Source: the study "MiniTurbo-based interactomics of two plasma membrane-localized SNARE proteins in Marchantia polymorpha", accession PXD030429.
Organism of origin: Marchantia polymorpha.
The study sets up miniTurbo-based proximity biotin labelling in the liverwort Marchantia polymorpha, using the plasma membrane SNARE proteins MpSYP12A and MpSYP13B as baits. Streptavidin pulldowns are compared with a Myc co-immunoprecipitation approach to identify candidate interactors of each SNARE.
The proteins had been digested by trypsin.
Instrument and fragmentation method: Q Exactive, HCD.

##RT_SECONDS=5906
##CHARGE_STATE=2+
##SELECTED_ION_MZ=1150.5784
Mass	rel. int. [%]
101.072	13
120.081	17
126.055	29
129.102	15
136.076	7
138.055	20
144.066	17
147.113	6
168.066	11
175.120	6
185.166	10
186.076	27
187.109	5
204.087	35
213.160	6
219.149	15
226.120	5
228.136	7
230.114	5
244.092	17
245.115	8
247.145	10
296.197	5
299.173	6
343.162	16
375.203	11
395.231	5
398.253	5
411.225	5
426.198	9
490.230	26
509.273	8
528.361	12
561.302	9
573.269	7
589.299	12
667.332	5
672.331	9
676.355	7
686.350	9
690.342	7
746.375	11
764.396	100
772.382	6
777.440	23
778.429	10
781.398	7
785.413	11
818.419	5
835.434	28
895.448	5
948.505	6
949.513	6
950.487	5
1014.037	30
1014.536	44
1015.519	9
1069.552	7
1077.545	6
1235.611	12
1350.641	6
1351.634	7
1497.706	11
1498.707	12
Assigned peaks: 101.072 = imm Q, 120.081 = imm F, 129.102 = y1-H2O, 147.113 = y1, 219.149 = a2, 226.120 = int. APG, 247.145 = b2, 343.162 = int. VQD, 375.203 = b3, 395.231 = y3, 411.225 = int. ELAP, 490.230 = b4, 509.273 = y4, 561.302 = a5, 589.299 = b5, 667.332 = y6, 672.331 = b6-H2O, 690.342 = b6, 746.375 = y7-H2O, 764.396 = y7, 785.413 = b7-H2O, 818.419 = y8-NH3, 835.434 = y8, 948.505 = y9, 949.513 = y9 isotope, 950.487 = b8, 1077.545 = y10, 1235.611 = y12, 1350.641 = y13, 1351.634 = y13 isotope, 1497.706 = y14, 1498.707 = y14 isotope
Candidate: FVQDVTIFDGTELAPGTNFTK
Assignment confidence: 0.99
Theoretical neutral mass: 2299.1372 Da; Mass error: +2.2 ppm; Explained intensity: 51%; Backbone bonds with an ion: 16 of 20; From protein: ZZ-type domain-containing protein (AXG93_1962s1510, A0A176WEE7); Location: 372-392; Organism: Marchantia polymorpha; Measured neutral mass: 2299.142 Da; Order not fixed by the main ion series: F1-V2, G10-T11, G16-T17, F19-T20